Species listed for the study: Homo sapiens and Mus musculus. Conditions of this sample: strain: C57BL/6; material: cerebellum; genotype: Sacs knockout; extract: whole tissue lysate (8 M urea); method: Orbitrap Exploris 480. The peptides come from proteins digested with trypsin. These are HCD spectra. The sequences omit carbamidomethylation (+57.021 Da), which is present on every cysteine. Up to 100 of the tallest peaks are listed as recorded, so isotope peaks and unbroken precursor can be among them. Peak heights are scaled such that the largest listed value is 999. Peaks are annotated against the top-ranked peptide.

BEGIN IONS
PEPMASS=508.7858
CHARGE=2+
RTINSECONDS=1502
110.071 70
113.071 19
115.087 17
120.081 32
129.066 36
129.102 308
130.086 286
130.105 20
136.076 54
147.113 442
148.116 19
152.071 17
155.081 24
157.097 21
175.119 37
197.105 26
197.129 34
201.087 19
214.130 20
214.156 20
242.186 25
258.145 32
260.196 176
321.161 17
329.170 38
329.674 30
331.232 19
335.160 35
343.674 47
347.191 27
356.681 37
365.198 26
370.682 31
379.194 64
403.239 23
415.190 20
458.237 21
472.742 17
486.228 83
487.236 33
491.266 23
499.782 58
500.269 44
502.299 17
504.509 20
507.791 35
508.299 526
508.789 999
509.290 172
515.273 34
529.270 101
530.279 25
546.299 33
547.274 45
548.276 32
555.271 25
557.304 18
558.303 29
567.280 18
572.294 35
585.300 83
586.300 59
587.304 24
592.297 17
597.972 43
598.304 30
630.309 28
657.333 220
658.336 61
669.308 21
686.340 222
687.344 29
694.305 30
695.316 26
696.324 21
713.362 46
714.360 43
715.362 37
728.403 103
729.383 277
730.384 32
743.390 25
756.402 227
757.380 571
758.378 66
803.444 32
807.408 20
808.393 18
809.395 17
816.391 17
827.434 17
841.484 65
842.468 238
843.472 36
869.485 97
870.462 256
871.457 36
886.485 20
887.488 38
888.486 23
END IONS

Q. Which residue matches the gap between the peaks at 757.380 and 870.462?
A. Gap 113.082: leucine or isoleucine (L/I), residue mass 113.084.

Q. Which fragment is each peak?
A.
129.102 → y1-H2O
130.086 → y1-NH3
130.105 → y1-H2O M+1
147.113 → y1
148.116 → y1 M+1
197.105 → b2-NH3
214.130 → b2
242.186 → y2-H2O
258.145 → b5++
260.196 → y2
331.232 → y3
335.160 → b7-NH3++
343.674 → b7++
365.198 → y7-NH3++
370.682 → b8-NH3++
379.194 → b8++
499.782 → prec-H2O++
500.269 → prec-NH3++
502.299 → y5
508.789 → prec++
509.290 → prec++ M+1
515.273 → b5
555.271 → b6-NH3
572.294 → b6
669.308 → b7-NH3
686.340 → b7
687.344 → b7 M+1
729.383 → a8
730.384 → a8 M+1
757.380 → b8
758.378 → b8 M+1
803.444 → y8
842.468 → a9
843.472 → a9 M+1
870.462 → b9

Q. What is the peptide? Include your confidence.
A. GRGMLGNAIK
Probability correct: 0.99
Another precursor seems to contribute: EREAVQLM(ox)AEAEK, charge 3, m/z 507.25; its peaks: y3 347.191, b3 415.190, b4 486.228, y5 547.274, b5 585.300, y6 694.305, b6 713.362